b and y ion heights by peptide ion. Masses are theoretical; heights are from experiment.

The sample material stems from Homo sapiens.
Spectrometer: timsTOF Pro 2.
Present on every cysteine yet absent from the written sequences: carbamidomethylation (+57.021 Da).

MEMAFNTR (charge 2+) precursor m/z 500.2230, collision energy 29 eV
261.090, 218 (b2)
392.131, 582 (b3)
537.278, 100 (y4)
608.315, 727 (y5)
739.356, 1000 (y6)
868.398, 364 (y7)

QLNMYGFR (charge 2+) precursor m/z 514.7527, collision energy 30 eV
322.187, 55 (y2)
356.193, 292 (b3)
379.209, 724 (y3)
542.272, 1000 (y4)
673.313, 502 (y5)
787.356, 528 (y6)
900.440, 136 (y7)

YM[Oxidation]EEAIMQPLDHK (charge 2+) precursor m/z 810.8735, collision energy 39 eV
284.172, 138 (y2)
311.106, 245 (b2)
440.149, 372 (b3)
569.191, 106 (b4)
609.336, 1000 (y5)
640.228, 585 (b5)
737.394, 106 (y6)
753.312, 234 (b6)
868.435, 245 (y7)
981.519, 479 (y8)
1012.411, 362 (b8)
1181.598, 404 (y10)
1222.548, 106 (b10)